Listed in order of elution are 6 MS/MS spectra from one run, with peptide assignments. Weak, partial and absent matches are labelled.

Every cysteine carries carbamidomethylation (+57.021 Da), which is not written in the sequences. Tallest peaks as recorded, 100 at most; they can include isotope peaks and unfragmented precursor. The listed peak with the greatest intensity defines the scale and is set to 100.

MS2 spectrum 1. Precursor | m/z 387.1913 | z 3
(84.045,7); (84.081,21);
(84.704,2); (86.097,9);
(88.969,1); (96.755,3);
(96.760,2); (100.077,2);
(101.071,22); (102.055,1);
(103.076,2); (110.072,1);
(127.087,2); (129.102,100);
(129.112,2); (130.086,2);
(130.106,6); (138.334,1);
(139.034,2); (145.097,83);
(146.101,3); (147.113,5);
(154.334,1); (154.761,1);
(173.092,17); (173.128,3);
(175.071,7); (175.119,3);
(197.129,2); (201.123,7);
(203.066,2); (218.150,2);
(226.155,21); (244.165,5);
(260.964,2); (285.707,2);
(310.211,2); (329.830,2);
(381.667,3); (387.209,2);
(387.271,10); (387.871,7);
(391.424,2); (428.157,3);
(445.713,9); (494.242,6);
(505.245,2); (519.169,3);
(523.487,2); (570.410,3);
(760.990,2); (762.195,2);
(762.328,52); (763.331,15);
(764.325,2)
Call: TAPKPCCTPK
Reliability: 0.99
Peak labels: immonium K-NH3 at 84.081 | y1-H2O at 129.102 | y1-NH3 at 130.086 | y1-H2O isotope at 130.106 | a2 at 145.097 | a2 isotope at 146.101 | y1 at 147.113 | b2 at 173.092 | y2-H2O at 226.155 | y2 at 244.165 | y8^3 at 329.830 | y6^2 at 381.667 | y7^2 at 445.713 | y8^2 at 494.242 | y4 at 505.245 | PCCT internal at 519.169 | y6 at 762.328 | y6 isotope at 763.331

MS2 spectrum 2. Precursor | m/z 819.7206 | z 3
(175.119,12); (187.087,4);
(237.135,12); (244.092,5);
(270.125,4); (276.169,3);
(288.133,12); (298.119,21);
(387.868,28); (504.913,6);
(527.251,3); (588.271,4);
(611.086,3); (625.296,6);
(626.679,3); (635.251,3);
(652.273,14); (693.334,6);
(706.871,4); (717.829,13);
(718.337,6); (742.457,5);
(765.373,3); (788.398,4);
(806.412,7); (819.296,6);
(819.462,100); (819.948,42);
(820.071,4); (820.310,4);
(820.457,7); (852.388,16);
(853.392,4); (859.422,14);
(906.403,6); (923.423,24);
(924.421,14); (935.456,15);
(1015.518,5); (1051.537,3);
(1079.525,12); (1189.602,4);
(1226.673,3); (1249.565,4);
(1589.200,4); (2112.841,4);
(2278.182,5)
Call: HVGDLGNIEANEQGVASINM(+15.99)TDR as its M+1 isotope
Reliability: 0.99
Peak labels: y1 at 175.119 | b2 at 237.135 | NE internal at 244.092 | y5-CH4SO at 588.271 | b12^2 at 625.296 | y5-NH3 at 635.251 | y5 at 652.273 | b7 at 693.334 | b14^2 at 717.829 | b14^2 isotope at 718.337 | b8-H2O at 788.398 | b8 at 806.412 | y7 at 852.388 | y7 isotope at 853.392 | y8-CH4SO at 859.422 | y8-NH3 at 906.403 | y8 at 923.423 | y8 isotope at 924.421 | b9 at 935.456 | y10-CH4SO at 1015.518 | y10 at 1079.525 | b12 at 1249.565

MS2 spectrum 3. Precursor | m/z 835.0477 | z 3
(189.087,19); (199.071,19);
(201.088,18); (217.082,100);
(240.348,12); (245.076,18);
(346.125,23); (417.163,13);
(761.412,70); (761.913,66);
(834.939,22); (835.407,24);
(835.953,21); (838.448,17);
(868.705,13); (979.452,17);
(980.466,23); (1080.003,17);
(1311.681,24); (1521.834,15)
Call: TDEAEECM(+15.99)PLTCVLAHQLNQK
Reliability: 0.90
Peak labels: a2 at 189.087 | b2-H2O at 199.071 | EA internal at 201.088 | b2 at 217.082 | DE internal at 245.076 | b3 at 346.125 | b4 at 417.163 | y13^2 at 761.412 | y13^2 isotope at 761.913 | y7 at 838.448 | y16^2 at 979.452 | y11 at 1311.681 | y13 at 1521.834

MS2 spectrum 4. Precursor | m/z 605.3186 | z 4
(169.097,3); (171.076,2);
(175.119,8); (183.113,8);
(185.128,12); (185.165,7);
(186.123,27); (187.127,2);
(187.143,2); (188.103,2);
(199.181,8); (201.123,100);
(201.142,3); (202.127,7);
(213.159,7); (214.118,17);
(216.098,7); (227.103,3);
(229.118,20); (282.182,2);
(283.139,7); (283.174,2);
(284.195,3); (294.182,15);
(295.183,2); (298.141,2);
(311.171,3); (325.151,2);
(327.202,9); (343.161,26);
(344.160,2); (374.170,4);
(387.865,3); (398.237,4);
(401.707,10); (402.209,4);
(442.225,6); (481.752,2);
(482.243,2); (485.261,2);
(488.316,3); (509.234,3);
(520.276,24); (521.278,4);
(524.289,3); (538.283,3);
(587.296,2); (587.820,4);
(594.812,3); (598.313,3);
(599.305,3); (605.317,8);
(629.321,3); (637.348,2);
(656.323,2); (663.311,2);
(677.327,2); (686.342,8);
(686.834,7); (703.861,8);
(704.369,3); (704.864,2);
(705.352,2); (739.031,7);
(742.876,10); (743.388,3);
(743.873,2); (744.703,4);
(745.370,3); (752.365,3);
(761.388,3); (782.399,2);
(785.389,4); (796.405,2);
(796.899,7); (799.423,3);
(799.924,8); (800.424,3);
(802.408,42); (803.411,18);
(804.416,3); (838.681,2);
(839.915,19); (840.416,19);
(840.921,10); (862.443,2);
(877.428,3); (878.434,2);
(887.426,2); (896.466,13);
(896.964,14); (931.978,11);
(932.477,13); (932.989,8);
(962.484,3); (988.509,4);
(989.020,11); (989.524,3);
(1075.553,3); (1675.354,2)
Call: DLNVLAISANPDRHVPGQPEFK as its M+1 isotope
Reliability: 0.99
Peak labels: LA internal at 185.128 | VL-CO internal at 185.165 | NV-CO internal at 186.123 | NV-CO internal isotope at 187.127 | a2 at 201.123 | a2 isotope at 202.127 | VL internal at 213.159 | NV internal at 214.118 | PE internal at 227.103 | b2 at 229.118 | ANP internal at 283.139 | VLA internal at 284.195 | y2 at 294.182 | y2 isotope at 295.183 | b3-H2O at 325.151 | LNV internal at 327.202 | b3 at 343.161 | b3 isotope at 344.160 | PEF internal at 374.170 | NVLA internal at 398.237 | y7^2 at 401.707 | y7^2 isotope at 402.209 | b4 at 442.225 | PGQPE internal at 509.234 | y4 at 520.276 | y4 isotope at 521.278 | b5-NH3 at 538.283 | PDRHV internal at 605.317 | y12^2 at 703.861 | y6 at 705.352 | y13-NH3^2 at 752.365 | y7-NH3 at 785.389 | y14^2 at 796.405 | y14^2 isotope at 796.899 | b15-H2O^2 at 799.423 | b15-NH3^2 at 799.924 | b15-NH3^2 isotope at 800.424 | y7 at 802.408 | y7 isotope at 803.411 | y7 2nd isotope at 804.416 | y15^2 at 839.915 | y15^2 isotope at 840.416 | y15^2 2nd isotope at 840.921 | y16^2 at 896.466 | y16^2 isotope at 896.964 | y17^2 at 931.978 | y17^2 isotope at 932.477 | y18^2 at 988.509 | b19-H2O^2 at 989.020 | b19-H2O^2 isotope at 989.524

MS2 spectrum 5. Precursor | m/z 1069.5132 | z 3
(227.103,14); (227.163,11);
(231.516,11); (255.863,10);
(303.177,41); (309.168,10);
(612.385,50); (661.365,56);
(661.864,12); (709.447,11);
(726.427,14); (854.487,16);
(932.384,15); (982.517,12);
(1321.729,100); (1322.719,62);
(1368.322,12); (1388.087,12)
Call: MDLDNSGSLSVDEFM(+15.99)NLPELQQNPLVQR as its M+1 isotope
Reliability: 0.30
Lower-ranked matches: M(+15.99)DLDNSGSLSVDEFMNLPELQQNPLVQR as its M+1 isotope 0.30
The doubt is over which residue is modified.
Peak labels for the first candidate: PE internal at 227.103 | y2 at 303.177 | y5 at 612.385 | y11^2 at 661.365 | y11^2 isotope at 661.864 | y6 at 726.427 | y7 at 854.487 | y11 at 1321.729

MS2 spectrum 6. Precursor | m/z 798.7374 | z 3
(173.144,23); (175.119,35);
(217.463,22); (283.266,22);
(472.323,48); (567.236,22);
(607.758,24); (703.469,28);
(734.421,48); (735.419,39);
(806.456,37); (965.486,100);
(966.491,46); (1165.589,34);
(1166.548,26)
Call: DGKPIEILDDMSLCAFDAIIR as its M+2 isotope
Reliability: 0.90
Peak labels: y1 at 175.119 | y4 at 472.323 | y6 at 734.421 | y6 isotope at 735.419 | y8 at 965.486 | y8 isotope at 966.491 | y10 at 1165.589

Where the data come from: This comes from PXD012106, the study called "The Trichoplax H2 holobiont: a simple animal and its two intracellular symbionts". The sample under study is from Trichoplax sp. H2. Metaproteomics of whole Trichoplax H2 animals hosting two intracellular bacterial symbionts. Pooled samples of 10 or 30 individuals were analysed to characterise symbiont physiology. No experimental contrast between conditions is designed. Sample conditions: material: whole animals. Digest: trypsin. Fragmentation by HCD; spectra measured on Q Exactive.